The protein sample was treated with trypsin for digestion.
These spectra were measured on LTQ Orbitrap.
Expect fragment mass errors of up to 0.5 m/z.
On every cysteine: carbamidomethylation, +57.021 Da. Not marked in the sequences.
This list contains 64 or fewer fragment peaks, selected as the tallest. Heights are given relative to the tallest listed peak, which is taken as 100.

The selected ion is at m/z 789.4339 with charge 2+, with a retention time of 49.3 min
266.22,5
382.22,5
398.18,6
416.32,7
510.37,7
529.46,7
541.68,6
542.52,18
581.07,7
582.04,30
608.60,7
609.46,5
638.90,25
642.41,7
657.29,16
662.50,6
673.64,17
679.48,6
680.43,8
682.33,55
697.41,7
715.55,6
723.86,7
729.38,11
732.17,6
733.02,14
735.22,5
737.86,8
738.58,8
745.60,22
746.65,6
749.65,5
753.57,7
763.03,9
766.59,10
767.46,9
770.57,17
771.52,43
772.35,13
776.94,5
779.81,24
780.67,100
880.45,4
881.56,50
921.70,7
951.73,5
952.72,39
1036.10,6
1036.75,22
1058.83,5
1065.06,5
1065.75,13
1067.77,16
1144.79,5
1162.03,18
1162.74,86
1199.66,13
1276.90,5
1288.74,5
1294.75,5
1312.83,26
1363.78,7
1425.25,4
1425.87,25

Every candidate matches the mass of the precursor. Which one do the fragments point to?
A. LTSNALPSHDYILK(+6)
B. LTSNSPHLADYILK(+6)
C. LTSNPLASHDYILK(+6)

C, i.e. LTSNPLASHDYILK(+6). How many b and y ions match? 18 for A, 17 for B and 20 for C.

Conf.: confident
Interpreted peaks: y2 at 266.22, y4 at 542.52, y7 at 881.56, y8 at 952.72, y9 at 1065.75, y10 at 1162.74, y10 2+ at 582.04, y11 at 1276.90, y11 2+ at 638.90, y12 at 1363.78, y12 2+ at 682.33, y13 2+ at 733.02, b4 at 416.32, b7 at 697.41, b9 at 921.70, b10 at 1036.75, b11 at 1199.66, b12 at 1312.83, b13 at 1425.87, y10-H2O at 1144.79, y12-H2O 2+ at 673.64, b4-H2O at 398.18, b6-H2O at 608.60, b7-H2O at 679.48, b7-NH3 at 680.43, b8-H2O at 766.59, b12-H2O at 1294.75, prec-H2O 2+ at 780.67